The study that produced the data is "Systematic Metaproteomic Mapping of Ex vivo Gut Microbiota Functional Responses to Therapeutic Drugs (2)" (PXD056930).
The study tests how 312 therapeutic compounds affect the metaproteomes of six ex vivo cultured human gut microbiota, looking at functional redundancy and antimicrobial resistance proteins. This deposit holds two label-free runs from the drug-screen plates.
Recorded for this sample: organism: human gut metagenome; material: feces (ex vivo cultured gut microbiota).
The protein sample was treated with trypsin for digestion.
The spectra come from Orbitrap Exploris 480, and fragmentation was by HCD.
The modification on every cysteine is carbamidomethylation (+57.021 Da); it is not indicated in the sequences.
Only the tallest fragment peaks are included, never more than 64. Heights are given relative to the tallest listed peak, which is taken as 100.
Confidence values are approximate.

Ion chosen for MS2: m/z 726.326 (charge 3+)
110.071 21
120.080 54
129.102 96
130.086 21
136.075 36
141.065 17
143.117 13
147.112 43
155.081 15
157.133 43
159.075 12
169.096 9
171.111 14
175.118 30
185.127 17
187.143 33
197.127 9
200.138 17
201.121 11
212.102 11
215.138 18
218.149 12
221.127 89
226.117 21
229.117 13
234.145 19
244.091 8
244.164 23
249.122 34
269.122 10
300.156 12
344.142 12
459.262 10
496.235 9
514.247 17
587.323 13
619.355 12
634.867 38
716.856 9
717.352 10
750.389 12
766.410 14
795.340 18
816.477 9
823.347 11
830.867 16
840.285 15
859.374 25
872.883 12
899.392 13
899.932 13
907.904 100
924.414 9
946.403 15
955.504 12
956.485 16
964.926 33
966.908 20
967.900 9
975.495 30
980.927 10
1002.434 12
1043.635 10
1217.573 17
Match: TFNPGAGAYGEDGPAYQGNLR + a sodium ion in place of a proton (+21.982 Da) (site open)
Chance of being right: 90%
Measured neutral mass: 2175.956 Da
Fragment assignments: 120.080: imm. F | 136.075: imm. Y | 175.118: y1 | 221.127: a2 | 226.117: internal-PGA | 249.122: b2 | 269.122: internal-NPG | 459.262: y4 | 587.323: y5 | 750.389: y6 | 795.340: y15^2 | 830.867: y16^2 | 859.374: y17^2 | 899.392: y18-17^2 | 907.904: y18^2 | 964.926: y19^2 | 975.495: y9